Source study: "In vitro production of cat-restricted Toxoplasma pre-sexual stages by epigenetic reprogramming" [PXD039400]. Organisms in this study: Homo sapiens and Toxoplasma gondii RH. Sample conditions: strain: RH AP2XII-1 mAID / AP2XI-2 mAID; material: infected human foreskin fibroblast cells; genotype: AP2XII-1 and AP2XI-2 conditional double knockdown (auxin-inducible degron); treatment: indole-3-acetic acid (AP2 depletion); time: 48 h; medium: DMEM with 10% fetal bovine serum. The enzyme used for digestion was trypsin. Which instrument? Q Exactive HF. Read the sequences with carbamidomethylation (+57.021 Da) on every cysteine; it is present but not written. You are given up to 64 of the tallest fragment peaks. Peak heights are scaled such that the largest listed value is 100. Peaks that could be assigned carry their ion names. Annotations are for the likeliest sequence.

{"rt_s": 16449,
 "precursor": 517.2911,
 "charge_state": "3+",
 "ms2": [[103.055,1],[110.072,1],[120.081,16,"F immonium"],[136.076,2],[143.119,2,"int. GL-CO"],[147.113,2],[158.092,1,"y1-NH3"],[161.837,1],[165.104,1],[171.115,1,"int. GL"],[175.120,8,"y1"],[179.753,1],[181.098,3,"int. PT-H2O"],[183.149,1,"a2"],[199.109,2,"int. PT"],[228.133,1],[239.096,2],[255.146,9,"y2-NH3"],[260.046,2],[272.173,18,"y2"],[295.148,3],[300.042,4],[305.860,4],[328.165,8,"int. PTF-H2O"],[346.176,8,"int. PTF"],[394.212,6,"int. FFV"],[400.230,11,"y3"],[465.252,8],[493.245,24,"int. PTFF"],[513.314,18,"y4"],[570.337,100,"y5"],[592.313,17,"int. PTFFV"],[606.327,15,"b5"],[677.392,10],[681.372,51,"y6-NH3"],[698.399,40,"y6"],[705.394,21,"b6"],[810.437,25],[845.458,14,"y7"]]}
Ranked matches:
  IPTFFVFQGLQPR	very strong, 99%
Modifications: none
Elemental formula: C76H112N18O17
Mass error: +4.0 ppm
Intensity explained: 85%
Bonds covered: 8 of 12
From protein: Exonuclease 1 (TGVEG_462964, B9Q6X4)
Position in protein: 74-86
Precursor neutral mass: 1548.851 Da